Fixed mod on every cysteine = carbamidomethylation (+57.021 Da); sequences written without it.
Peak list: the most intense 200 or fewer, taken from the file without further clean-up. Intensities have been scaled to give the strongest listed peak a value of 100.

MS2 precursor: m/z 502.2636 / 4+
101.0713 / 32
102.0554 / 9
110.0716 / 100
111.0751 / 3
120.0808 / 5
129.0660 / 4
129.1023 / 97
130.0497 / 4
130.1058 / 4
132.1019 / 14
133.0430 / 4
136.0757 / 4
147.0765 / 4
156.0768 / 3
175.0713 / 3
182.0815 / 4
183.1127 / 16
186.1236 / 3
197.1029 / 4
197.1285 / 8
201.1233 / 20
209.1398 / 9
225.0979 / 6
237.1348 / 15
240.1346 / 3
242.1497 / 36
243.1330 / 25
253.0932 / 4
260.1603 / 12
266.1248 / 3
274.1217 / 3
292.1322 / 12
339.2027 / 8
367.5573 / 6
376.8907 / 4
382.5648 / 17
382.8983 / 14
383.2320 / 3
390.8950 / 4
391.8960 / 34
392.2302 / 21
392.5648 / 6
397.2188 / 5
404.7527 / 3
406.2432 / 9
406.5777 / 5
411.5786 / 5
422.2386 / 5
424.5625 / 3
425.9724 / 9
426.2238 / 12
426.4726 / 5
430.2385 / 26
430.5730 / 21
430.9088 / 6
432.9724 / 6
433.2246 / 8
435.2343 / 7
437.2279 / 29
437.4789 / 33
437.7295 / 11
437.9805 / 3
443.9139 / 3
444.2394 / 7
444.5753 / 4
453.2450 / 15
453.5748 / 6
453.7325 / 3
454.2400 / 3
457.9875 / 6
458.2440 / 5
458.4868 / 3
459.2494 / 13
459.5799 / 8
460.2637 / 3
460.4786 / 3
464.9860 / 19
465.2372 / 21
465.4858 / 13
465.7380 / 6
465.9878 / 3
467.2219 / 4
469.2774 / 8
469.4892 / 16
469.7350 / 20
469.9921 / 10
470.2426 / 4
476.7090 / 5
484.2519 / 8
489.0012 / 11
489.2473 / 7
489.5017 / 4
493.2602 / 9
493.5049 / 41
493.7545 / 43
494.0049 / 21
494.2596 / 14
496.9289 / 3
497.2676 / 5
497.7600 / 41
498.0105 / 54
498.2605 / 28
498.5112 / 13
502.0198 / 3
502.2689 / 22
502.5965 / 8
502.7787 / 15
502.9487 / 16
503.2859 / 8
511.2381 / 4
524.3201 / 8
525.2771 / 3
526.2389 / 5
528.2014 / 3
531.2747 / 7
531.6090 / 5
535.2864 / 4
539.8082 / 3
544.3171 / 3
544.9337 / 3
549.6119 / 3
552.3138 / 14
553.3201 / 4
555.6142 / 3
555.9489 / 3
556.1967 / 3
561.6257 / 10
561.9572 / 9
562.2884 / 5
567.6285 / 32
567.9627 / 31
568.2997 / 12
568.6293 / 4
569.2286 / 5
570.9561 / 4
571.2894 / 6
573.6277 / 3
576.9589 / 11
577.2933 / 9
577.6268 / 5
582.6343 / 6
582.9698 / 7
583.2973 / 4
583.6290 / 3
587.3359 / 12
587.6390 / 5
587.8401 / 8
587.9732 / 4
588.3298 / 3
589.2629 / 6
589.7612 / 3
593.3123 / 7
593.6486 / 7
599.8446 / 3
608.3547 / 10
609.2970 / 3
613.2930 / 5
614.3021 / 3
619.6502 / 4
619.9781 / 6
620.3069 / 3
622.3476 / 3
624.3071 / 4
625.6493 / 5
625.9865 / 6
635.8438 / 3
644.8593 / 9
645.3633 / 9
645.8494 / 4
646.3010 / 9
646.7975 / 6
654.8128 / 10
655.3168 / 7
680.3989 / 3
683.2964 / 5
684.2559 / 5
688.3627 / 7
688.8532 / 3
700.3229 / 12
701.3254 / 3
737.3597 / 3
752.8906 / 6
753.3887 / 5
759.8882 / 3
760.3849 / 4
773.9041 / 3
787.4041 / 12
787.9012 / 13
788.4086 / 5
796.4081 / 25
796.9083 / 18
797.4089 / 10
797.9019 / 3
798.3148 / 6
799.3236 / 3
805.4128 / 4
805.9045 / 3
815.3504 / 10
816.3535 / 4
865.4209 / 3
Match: EVKNVKKEVHDSESHQL, 99%
Mods: none
Monoisotopic mass: 2005.0229 Da
Mass error: +1.2 ppm
Intensity explained: 35%
Bond coverage: 11 of 16
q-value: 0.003
Protein: Serine/threonine-protein kinase MRCK beta (CDC42BPB, Q9Y5S2)
Taxon: Homo sapiens
Observed mass: 2005.025 Da
Annotated peaks:
  101.07 Q immonium
  102.06 a1
  110.07 H immonium
  111.08 H immonium M+1
  132.10 y1
  201.12 a2
  242.15 y2-H2O
  243.13 y2-NH3
  260.16 y2
  339.20 b3-H2O
  397.22 y3
  404.75 b7-H2O²⁺
  453.25 b4-H2O
  467.22 y4-NH3
  469.28 b8-H2O²⁺
  476.71 y8²⁺
  484.25 y4
  497.76 precursor-H2O⁴⁺
  498.01 precursor-NH3⁴⁺
  498.26 precursor-NH3⁴⁺ M+1
  498.51 precursor-NH3⁴⁺ M+2
  526.24 y9²⁺
  552.31 b5-H2O
  553.32 b5-H2O M+1
  587.34 b10-H2O²⁺
  587.84 b10-H2O²⁺ M+1
  593.31 y15³⁺
  593.65 y15³⁺ M+1
  613.29 y5
  614.30 y5 M+1
  625.65 b16³⁺
  625.99 b16³⁺ M+1
  644.86 b11-H2O²⁺
  645.36 b11-H2O²⁺ M+1
  646.30 y11-NH3²⁺
  646.80 y11-NH3²⁺ M+1
  654.81 y11²⁺
  655.32 y11²⁺ M+1
  683.30 y6-NH3
  688.36 b12-H2O²⁺
  700.32 y6
  701.33 y6 M+1
  752.89 b13-H2O²⁺
  753.39 b13-H2O²⁺ M+1
  759.89 y13-NH3²⁺
  760.38 y13-NH3²⁺ M+1
  796.41 b14-H2O²⁺
  796.91 b14-H2O²⁺ M+1
  797.41 b14-H2O²⁺ M+2
  805.41 b14²⁺
  815.35 y7
  816.35 y7 M+1
  865.42 b15-NH3²⁺

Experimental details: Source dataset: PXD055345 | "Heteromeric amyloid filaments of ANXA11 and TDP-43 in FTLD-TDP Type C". Species: Homo sapiens. The sample: material: prefrontal cortex, sarkosyl-insoluble filament extract; clinical group: FTLD-TDP type C; extract: sarkosyl-insoluble, chymotrypsin digest; fraction: 1. Protease for the digest: chymotrypsin. Note that the data were acquired on Q Exactive Plus with HCD fragmentation.